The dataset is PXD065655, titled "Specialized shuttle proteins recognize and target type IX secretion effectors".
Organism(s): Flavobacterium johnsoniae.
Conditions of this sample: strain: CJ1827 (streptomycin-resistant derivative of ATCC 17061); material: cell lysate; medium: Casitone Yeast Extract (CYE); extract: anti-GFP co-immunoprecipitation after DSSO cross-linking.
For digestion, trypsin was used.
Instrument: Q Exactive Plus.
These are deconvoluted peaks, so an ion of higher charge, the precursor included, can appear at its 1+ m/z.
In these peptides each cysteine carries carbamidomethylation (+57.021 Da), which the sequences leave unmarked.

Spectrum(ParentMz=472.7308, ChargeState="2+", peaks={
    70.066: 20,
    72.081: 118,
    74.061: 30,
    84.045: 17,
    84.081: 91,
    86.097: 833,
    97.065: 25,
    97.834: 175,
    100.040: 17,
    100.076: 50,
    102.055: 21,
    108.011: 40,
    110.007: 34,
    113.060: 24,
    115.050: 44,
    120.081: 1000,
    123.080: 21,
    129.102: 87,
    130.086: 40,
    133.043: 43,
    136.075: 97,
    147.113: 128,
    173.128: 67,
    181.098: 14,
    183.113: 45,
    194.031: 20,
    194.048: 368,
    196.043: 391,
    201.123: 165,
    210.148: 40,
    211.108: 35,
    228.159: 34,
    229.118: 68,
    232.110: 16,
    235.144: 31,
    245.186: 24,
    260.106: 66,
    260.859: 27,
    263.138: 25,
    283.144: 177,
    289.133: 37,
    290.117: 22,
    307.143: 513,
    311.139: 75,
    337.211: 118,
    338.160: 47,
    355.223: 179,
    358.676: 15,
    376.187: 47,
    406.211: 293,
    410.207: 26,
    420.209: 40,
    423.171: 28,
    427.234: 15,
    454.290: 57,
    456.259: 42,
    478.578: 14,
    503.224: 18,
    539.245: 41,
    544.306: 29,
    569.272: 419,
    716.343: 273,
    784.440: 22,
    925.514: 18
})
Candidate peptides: {"[Formyl]-SIFYVCK": "90%"}
Mods: formylation on the N-terminus | Chemical formula: C44H65N9O12S | Monoisotopic mass: 943.4473 Da | Explained intensity: 69% | Cleavages seen: 5 of 6 | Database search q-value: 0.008 | Order not fixed by the main ion series: S1-I2
Peak annotations: {"imm(V)": 72.081, "imm(K-NH3)": 84.081, "imm(L/I)": 86.097, "imm(F)": 120.081, "y1-H2O": 129.102, "y1-NH3": 130.086, "imm(C(cam))": 133.043, "imm(Y)": 136.075, "y1": 147.113, "a2": 201.123, "b2-H2O": 211.108, "b2": 229.118, "int. VC-CO": 232.110, "int. YV-CO": 235.144, "int. VC": 260.106, "int. YV": 263.138, "int. FY-CO": 283.144, "y2-H2O": 289.133, "y2-NH3": 290.117, "y2": 307.143, "int. FY": 311.139, "y5(2+)": 358.676, "b3": 376.187, "y3": 406.211, "int. FYV": 410.207, "int. YVC": 423.171, "b4": 539.245, "y4": 569.272, "y5": 716.343}